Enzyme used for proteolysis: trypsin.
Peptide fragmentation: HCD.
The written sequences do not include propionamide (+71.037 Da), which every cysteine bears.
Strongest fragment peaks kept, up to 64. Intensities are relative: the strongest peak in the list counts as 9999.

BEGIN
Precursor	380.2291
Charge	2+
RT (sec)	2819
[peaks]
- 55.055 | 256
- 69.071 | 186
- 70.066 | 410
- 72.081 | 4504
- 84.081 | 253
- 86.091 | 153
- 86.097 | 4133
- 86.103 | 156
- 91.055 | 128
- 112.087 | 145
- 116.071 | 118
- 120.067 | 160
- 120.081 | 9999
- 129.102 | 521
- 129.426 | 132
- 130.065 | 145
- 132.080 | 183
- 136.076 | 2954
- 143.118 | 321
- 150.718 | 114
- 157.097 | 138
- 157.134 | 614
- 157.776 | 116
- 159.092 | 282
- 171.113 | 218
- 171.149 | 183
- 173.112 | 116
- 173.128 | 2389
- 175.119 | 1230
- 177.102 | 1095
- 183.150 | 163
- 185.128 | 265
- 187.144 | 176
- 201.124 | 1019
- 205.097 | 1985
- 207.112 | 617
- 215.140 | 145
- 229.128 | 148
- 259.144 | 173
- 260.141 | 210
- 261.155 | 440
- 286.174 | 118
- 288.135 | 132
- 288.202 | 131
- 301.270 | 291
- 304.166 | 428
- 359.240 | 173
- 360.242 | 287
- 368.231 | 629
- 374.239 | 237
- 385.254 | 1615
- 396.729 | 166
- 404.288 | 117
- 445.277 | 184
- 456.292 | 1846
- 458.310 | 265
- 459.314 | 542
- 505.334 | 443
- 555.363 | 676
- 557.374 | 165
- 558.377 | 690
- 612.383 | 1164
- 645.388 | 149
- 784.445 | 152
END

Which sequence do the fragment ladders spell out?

The precursor m/z of 380.2291 at charge 2+ translates to a neutral mass of 758.444 Da.

Reading the y ions from the C-terminus, with water plus a proton (19.018) as the start:
y1 175.119: +156.101 = R
y2 288.202: +113.083 = L/I
y3 385.254: +97.052 = P
y4 456.292: +71.038 = A
y5 555.363: +99.071 = V
y6 612.383: +57.020 = G
Intact peptide (MH+) less the final y ion: 147.07 = F

Reading the b ions from the N-terminus, with a proton (1.007) as the start:
b2 205.097: +204.090 = a gap (could be F + G, in either order)
b3 304.166: +99.069 = V

Match = FGVAPLR, mass (calc.) = 758.444 Da. These steps cannot tell L from I.

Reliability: firm, 99%
Fragment annotation: 120.081 imm. F | 72.081 imm. V | 86.097 imm. L/I | 205.097 b2 | 456.292 y4 | 385.254 y3 | 175.119 y1 | 612.383 y6 | 177.102 a2 | 555.363 y5 | 368.231 y3-17 | 129.102 internal-GV-28 | 304.166 b3 | 70.066 imm. P | 143.118 internal-VA-28 | 171.113 internal-VA | 112.087 imm. R-17 | 157.097 internal-GV | 288.202 y2